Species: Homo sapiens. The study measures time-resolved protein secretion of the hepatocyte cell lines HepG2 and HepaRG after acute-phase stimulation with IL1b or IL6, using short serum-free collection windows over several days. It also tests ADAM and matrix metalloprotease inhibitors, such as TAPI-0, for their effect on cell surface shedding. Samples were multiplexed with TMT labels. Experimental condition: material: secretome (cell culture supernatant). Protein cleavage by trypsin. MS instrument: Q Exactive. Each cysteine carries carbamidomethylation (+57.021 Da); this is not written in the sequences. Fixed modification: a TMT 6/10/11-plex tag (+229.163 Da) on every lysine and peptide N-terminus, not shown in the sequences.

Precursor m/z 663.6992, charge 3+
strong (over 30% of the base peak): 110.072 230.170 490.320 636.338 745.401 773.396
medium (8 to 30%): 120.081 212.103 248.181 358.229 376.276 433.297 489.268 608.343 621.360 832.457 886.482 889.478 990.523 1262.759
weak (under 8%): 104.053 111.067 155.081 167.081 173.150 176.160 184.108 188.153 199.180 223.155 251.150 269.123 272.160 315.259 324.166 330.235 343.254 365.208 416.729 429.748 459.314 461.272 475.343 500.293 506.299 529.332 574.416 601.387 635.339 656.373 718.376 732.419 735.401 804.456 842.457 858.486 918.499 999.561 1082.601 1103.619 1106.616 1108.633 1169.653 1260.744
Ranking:
1) QMFHIITGPNMGGK | 0.99
Modified residues: only the fixed ones; Theoretical neutral mass: 1988.0742 Da; Mass error: +0.8 ppm; Explained intensity: 84%; Bond coverage: 13 of 13; Residues whose order the peaks leave open: none
Peak labels: 104.053 (immonium M) | 110.072 (immonium H) | 120.081 (immonium F) | 155.081 (int. GP) | 184.108 (int. PN-CO) | 212.103 (int. PN) | 223.155 (int. HI-CO) | 230.170 (whole tag) | 251.150 (int. HI) | 269.123 (int. GPN) | 272.160 (int. ITG) | 330.235 (a1) | 358.229 (b1) | 376.276 (y1) | 416.729 (y6++) | 433.297 (y2) | 461.272 (a2) | 489.268 (b2) | 490.320 (y3) | 608.343 (a3) | 621.360 (y4) | 636.338 (b3) | 718.376 (y5-NH3) | 735.401 (y5) | 745.401 (a4) | 773.396 (b4) | 832.457 (y6) | 858.486 (a5) | 886.482 (b5) | 889.478 (y7) | 990.523 (y8) | 999.561 (b6) | 1082.601 (b7-H2O) | 1103.619 (y9)